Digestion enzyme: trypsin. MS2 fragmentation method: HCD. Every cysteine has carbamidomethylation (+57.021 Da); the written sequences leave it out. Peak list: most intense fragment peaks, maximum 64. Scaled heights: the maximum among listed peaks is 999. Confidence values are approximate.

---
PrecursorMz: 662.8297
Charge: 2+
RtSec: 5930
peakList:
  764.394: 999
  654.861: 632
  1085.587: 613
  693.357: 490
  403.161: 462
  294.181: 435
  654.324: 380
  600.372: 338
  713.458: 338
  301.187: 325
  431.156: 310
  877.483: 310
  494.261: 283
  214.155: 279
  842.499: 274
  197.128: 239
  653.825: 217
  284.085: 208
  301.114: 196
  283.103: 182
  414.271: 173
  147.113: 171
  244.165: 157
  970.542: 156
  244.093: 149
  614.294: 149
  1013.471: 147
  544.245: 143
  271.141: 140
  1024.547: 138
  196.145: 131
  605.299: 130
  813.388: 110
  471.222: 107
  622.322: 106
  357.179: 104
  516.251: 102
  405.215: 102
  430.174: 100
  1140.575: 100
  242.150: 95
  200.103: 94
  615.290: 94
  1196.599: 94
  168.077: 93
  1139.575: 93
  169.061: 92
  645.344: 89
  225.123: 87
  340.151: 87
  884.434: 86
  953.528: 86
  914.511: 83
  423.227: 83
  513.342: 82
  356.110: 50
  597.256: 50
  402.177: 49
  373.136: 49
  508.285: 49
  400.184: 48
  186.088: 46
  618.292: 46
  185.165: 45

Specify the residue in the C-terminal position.
Lysine [K].

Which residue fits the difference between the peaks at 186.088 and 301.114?
gap=115.026; residue=aspartate (D); residue mass=115.027

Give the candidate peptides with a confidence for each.
QGDFLAAQAEFK, probability 99%

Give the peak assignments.
147.113 y(1)+; 168.077 b(2)-H2O+; 169.061 b(2)-NH3+; 186.088 b(2)+; 200.103 int AQ; 271.141 int AAQ; 283.103 b(3)-H2O+; 284.085 b(3)-NH3+; 294.181 y(2)+; 301.114 b(3)+; 400.184 int AQAE; 405.215 y(3)-H2O+; 423.227 y(3)+; 430.174 b(4)-H2O+; 431.156 b(4)-NH3+; 494.261 y(4)+; 544.245 b(5)-NH3+; 605.299 y(5)-NH3+; 614.294 b(6)-H2O+; 622.322 y(5)+; 653.825 parent-H2O++; 654.324 parent-NH3++; 693.357 y(6)+; 764.394 y(7)+; 813.388 b(8)-H2O+; 877.483 y(8)+; 884.434 b(9)-H2O+; 1013.471 b(10)-H2O+; 1024.547 y(9)+; 1139.575 y(10)+; 1140.575 y(10)+ M+1; 1196.599 y(11)+

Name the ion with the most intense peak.
The peak at m/z 764.394 comes from y(7)+, that is, the last 7 residues (AAQAEFK), charge 1+.

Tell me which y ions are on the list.
y1, y2, y3, y4, y5, y6, y7, y8, y9, y10 and y11.

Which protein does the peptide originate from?
Uncharacterized protein (B9G79_17870, A0A1Z3NCW0, Bdellovibrio bacteriovorus), residues 522 to 533 (shared; other genes: 2).

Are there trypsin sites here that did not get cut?
No, none.